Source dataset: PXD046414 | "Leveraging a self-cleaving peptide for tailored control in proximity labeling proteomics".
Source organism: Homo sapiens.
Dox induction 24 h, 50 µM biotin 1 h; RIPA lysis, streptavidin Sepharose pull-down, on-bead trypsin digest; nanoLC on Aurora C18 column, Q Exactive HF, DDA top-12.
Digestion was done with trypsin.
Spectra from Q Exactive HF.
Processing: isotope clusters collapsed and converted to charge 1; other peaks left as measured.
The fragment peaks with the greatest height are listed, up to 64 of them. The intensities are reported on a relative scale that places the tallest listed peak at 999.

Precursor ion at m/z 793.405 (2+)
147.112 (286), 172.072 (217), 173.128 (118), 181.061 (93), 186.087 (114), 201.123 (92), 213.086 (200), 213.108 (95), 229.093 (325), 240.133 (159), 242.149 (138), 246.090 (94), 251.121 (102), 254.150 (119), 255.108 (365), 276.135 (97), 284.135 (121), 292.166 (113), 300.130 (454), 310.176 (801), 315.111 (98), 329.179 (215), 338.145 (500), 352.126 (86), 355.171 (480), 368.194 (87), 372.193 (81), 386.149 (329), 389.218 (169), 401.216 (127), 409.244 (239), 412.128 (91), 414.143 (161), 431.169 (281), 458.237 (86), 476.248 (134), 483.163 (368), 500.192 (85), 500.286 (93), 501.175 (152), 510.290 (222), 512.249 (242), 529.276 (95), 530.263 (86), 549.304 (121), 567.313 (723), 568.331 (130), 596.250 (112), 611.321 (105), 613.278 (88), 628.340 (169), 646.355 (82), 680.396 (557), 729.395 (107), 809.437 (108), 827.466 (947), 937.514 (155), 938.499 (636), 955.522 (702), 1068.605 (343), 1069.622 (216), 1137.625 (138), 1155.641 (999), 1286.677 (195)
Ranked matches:
1. AGGNMSIQFLGTVYK, 99%
Modified residues: none; Molecular formula: C71H112N18O21S; Share of listed intensity explained: 66%; Cleavages seen: 12 of 14; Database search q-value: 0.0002; Protein: Propionyl-CoA carboxylase alpha chain, mitochondrial (PCCA, P05165); Position in protein: 621-635; Neutral mass: 1584.795 Da; Peptide ends: one end was not made by the enzyme; Order taken from the database: A1-G3
Peak identities:
1155.641: y10
827.466: y7
310.176: y2
567.313: y5
955.522: y8
938.499: y8-NH3
680.396: y6
300.130: b4
1068.605: y9
229.093: int GGN
147.112: y1
431.169: b5
409.244: y3
510.290: y4
172.072: int GN
329.179: int SIQ
1286.677: y11
389.218: int IQF
414.143: b5-NH3
937.514: y8-H2O
501.175: b6-NH3
242.149: int IQ
1137.625: y10-H2O
476.248: int SIQF
549.304: y5-H2O
173.128: int SI-CO
186.087: b3
292.166: y2-H2O
276.135: int QF
246.090: int NM
201.123: int SI
613.278: b7-H2O
500.192: b6-H2O